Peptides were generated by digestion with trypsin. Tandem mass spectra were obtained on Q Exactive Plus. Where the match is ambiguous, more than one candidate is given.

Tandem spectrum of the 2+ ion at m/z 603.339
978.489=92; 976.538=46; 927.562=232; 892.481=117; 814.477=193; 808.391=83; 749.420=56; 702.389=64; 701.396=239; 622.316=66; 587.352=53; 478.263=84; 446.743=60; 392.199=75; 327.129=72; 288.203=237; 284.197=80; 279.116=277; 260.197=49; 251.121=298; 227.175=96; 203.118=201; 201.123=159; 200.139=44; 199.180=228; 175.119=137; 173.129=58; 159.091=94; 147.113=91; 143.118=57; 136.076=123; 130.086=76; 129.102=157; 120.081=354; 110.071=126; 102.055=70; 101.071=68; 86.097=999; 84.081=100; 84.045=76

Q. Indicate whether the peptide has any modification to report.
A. Negative.

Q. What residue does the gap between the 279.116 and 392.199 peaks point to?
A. That is a gap of 113.083, so it matches leucine or isoleucine (L/I) (residue mass 113.084).

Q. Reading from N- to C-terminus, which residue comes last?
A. Residue: arginine (R).

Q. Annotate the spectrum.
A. y(1) +R (175.12) | y(2) +L (288.20) | y(5) +AID (587.35) | y(6) +N (701.40) | y(7) +I (814.48) | y(8) +L (927.56) | b(2) +FM (279.12) | b(3) +L (392.20) | a(2) (251.12) | int LI-CO (199.18) | int LI (227.18) | immonium L/I (86.10) | immonium F (120.08)

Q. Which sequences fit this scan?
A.
  FMLINAIDLR (almost certain, 99%)

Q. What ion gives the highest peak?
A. m/z 86.097 is labelled immonium L/I, which refers to the immonium ion of leucine or isoleucine.